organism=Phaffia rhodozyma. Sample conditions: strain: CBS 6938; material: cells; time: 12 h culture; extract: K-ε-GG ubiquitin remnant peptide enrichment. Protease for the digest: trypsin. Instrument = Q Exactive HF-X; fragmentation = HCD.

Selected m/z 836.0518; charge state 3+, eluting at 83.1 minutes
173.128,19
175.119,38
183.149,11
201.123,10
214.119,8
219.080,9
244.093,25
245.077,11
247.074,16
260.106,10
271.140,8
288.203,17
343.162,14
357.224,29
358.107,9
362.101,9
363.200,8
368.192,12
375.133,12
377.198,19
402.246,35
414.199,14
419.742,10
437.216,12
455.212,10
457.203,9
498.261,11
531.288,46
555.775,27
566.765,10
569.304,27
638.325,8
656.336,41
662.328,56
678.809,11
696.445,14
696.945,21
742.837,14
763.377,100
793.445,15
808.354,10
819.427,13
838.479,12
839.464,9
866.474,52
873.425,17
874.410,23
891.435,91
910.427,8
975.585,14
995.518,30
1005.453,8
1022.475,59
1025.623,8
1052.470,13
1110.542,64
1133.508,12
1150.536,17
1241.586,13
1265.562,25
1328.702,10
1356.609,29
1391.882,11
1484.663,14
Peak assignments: y1+ +R 175.12; y2+ +I 288.20; y3+ +N 402.25; y4+ +E 531.29; y5+ +M 662.33; y6+ +T 763.38; y7+ +Q 891.44; y8+ +M 1022.48; y9+ +Q 1150.54; y10+ +D 1265.56; b2+ +TV 201.12; b3+ +R 357.22; b5+ +PD 569.30; b6+ +S 656.34; b7++ +P 377.20; b8+ +I 866.47; b9+ +E 995.52; b9++ 498.26; b10+ +D 1110.54; b10++ 555.78; b11+ +M 1241.59; b12+ +D 1356.61; b12++ 678.81; b13+ +Q 1484.66; b13++ 742.84; b14++ +M 808.35; y7-H2O+ 873.43; y7-NH3+ 874.41; y7-H2O++ 437.22; y8-NH3+ 1005.45; y9-NH3+ 1133.51; y9-H2O++ 566.77; b6-H2O+ 638.33; b7-H2O++ 368.19; a2+ 173.13; a8+ 838.48; internal DM-CO 219.08; internal DQ 244.09; internal ED 245.08; internal DM 247.07; internal QM 260.11; internal DMD 362.10; internal MDQ 375.13; internal PIED 455.21
ID: TVRPDSPIEDMDQMQTMENIR
Confidence: almost certain, 99%
Chemical formula: C101H168N30O38S3
Monoisotopic mass: 2505.1298 Da
Intensity explained: 83%
Order not fixed by the main ion series: T1-V2, P4-D5